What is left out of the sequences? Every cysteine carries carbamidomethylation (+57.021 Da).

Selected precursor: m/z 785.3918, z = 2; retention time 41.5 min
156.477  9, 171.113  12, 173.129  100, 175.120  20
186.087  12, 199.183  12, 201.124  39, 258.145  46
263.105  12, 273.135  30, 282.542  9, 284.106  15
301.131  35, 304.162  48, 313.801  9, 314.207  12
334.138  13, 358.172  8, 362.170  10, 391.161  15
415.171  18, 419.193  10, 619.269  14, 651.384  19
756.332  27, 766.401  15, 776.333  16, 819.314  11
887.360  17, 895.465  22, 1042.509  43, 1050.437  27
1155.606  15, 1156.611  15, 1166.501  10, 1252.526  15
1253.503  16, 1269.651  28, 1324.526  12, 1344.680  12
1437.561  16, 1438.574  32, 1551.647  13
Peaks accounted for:
175.12,y1
651.38,y5
766.40,y6
895.47,y7
1042.51,y8
1155.61,y9
1269.65,y10
301.13,b2
415.17,b3
284.11,b2-NH3
273.14,a2
314.21,internal SLL
1156.61,y9 13C
Likeliest peptide: NWNIFEDSLLYR, 0.99
Chemical formula: C73H104N18O21
Precursor mass error: +4.3 ppm
Precursor neutral mass: 1568.769 Da
Likely also present: SLGAFDVLLNASDYMHAEDER, charge 3, m/z 785.03; its peaks: b2 201.12, b3 258.15, y2 304.16, y3 419.19, y5 619.27, y6 756.33, y8 1050.44

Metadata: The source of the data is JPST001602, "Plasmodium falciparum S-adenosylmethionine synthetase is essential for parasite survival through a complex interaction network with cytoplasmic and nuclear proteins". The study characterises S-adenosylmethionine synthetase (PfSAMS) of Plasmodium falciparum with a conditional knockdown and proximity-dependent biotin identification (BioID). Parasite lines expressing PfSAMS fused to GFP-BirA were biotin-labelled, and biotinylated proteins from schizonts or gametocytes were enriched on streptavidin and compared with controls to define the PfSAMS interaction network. Sample details: organism: Plasmodium falciparum; strain: NF54; extract: streptavidin pull-down of biotinylated proteins; method: nanoLC-MS/MS Orbitrap Exploris 480 DDA positive mode. Proteins were subjected to digestion with trypsin. Which fragmentation method? HCD.